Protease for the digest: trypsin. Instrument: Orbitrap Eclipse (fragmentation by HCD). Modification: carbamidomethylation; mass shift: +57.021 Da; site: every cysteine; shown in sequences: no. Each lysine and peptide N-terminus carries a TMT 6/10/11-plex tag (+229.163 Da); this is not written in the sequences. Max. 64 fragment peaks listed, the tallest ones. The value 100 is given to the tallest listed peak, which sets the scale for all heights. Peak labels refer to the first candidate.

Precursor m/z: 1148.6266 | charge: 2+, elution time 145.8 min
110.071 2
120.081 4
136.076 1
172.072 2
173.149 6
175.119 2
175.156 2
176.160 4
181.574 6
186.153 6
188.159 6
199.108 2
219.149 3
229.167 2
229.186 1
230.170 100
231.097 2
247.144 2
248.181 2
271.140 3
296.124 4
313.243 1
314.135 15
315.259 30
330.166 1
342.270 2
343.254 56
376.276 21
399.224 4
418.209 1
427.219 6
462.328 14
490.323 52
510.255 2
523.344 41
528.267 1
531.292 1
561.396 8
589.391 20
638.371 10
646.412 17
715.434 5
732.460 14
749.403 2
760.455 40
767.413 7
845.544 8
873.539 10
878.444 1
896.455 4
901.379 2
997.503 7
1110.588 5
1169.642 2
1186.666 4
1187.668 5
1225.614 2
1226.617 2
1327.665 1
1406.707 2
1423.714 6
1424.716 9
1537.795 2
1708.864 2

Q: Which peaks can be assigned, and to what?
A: y1 +K (376.28), y2 +F (523.34), y3 +D (638.37), y4 +E (767.41), y5 +E (896.46), y6 +T (997.50), y7 +I (1110.59), y8 +D (1225.61), y10 +PT (1423.71), b1 +L (343.25), b2 +F (490.32), b3 +V (589.39), b4 +G (646.41), b5 +N (760.46), b6 +L (873.54), b9 +PTD (1186.67), y4-H2O (749.40), y5-H2O (878.44), b9-NH3 (1169.64), a1 (315.26), a2 (462.33), a3 (561.40), a5 (732.46), a6 (845.54), GN internal (172.07), PT internal (199.11), FV-CO internal (219.15), TE internal (231.10), FV internal (247.14), VGN internal (271.14), PTD-H2O internal (296.12), PTD internal (314.14), TDI internal (330.17), FVGN internal (418.21), LPTD internal (427.22), PTDIT internal (528.27), imm(F) (120.08), intact tag (230.17), b9 isotope (1187.67), y8 isotope (1226.62), y10 isotope (1424.72)

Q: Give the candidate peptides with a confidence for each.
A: LFVGNLPTDITEEDFK - 0.99

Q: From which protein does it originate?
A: Paraspeckle component 1 (Pspc1, Q8R326), residues 83 to 98.

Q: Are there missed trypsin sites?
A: There are none.

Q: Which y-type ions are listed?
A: y1, y2, y3, y4, y5, y6, y7, y8 and y10.

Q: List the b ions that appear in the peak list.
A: b1, b2, b3, b4, b5, b6 and b9.